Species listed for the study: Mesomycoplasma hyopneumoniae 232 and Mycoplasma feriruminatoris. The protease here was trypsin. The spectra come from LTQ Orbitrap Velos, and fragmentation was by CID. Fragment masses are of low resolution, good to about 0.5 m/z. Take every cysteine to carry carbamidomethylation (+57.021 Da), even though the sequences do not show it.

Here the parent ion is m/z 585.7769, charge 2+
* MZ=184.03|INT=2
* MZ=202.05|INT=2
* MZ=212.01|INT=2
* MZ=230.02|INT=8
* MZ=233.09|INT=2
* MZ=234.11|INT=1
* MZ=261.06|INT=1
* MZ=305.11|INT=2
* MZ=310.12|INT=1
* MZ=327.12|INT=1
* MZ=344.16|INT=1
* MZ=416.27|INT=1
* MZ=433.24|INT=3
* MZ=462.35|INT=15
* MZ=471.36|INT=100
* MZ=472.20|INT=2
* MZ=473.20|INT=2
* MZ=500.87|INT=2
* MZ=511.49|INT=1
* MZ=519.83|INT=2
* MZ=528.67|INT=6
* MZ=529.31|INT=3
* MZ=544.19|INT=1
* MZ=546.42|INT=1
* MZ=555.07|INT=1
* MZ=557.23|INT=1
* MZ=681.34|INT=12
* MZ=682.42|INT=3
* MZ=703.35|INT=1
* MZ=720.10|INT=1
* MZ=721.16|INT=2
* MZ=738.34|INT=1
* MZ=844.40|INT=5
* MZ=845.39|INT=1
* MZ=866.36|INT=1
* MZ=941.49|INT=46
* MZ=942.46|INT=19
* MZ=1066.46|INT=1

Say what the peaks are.
305.11 y3 +ASK | 433.24 y4 +Q | 681.34 y6 +TF | 844.40 y7 +Y | 941.49 y8 +P | 471.36 y8^2 | 528.67 y9^2 +D | 230.02 b2 +ND | 738.34 b6 | 866.36 b7 +Q | 462.35 y8-H2O^2 | 202.05 a2 | 682.42 y6 M+1 | 845.39 y7 M+1 | 942.46 y8 M+1

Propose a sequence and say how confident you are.
NDPYTFQASK
Est. probability: 99%